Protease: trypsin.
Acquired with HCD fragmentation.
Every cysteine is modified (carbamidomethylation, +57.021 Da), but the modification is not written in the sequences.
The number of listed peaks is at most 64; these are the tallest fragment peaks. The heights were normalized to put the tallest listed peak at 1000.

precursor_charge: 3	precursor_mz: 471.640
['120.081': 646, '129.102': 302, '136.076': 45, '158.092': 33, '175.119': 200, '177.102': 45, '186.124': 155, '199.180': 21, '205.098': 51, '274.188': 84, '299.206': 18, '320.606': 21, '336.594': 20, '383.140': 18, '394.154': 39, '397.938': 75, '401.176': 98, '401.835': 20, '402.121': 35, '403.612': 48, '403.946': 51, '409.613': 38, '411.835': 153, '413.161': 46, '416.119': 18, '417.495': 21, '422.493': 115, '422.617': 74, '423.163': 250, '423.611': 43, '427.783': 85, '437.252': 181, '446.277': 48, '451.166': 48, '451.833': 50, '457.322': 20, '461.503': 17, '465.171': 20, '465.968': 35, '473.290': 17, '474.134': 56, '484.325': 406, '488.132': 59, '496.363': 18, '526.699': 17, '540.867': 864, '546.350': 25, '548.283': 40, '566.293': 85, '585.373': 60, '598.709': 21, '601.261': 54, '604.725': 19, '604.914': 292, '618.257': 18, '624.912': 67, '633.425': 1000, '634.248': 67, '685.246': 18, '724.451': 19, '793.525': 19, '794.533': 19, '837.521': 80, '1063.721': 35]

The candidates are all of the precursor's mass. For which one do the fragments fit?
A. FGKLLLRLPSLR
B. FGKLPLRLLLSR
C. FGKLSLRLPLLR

Select A (FGKLLLRLPSLR). Matched b and y ions by option: 9 for A, 7 for B and 7 for C.

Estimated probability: 99%
Peaks accounted for: y11(2+) (633.425) | y9(2+) (540.867) | F immonium (120.081) | y8(2+) (484.325) | y10(2+) (604.914) | y1 (175.119) | int GK (186.124) | y7(2+) (427.783) | y11(3+) (422.617) | y11-NH3(2+) (624.912) | y5 (585.373) | y10(3+) M+1 (403.946) | b2 (205.098) | b4 (446.277) | y10(3+) (403.612) | a2 (177.102) | precursor-NH3(3+) (465.968) | y1-NH3 (158.092) | y6-NH3 (724.451) | int LLLR (496.363) | int GKL (299.206)